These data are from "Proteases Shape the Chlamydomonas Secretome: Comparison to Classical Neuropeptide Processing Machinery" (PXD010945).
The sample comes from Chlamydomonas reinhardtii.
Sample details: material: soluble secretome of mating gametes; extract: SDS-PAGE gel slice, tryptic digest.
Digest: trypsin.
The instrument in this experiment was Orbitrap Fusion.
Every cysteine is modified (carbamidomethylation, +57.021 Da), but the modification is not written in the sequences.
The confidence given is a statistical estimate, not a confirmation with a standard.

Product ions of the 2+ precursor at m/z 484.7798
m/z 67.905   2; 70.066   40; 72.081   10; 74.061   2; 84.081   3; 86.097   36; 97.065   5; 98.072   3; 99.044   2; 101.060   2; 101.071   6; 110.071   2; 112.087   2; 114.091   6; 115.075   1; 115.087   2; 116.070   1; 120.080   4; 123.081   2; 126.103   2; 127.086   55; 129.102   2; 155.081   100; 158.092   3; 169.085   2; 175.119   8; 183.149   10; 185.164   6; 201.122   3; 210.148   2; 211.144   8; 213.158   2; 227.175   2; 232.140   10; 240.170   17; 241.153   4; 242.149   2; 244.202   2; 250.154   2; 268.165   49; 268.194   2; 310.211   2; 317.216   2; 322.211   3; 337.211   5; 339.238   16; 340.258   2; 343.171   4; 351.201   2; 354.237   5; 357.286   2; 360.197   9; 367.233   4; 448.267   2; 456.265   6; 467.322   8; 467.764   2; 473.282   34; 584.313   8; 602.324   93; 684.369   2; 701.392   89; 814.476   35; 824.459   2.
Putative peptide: GPLVELQGR, probability 99%
Modified residues: none
Calculated monoisotopic mass: 967.5451 Da
Precursor mass error: -0.0 ppm
Intensity explained: 88%
Backbone bonds with an ion: 8 of 8
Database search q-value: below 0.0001
Protein: ETFB lysine methyltransferase (CHLRE_09g396735v5, A0A2K3DEP0)
Residues: 300-308
Organism: Chlamydomonas reinhardtii
Precursor neutral mass: 967.545 Da
Order not shown by the fragments: none
Peaks accounted for: 70.066: imm P, 72.081: imm V, 86.097: imm L/I, 101.071: imm Q, 112.087: imm R-NH3, 127.086: a2, 155.081: b2, 158.092: y1-NH3, 175.119: y1, 183.149: internal PL-CO, 185.164: internal LV-CO, 211.144: internal PL, 213.158: internal LV, 232.140: y2, 240.170: a3, 242.149: internal LQ, 250.154: b3-H2O, 268.165: b3, 310.211: internal PLV, 339.238: a4, 343.171: y3-NH3, 351.201: y6^2, 360.197: y3, 367.233: b4, 456.265: y8^2, 473.282: y4, 584.313: y5-H2O, 602.324: y5, 684.369: y6-NH3, 701.392: y6, 814.476: y7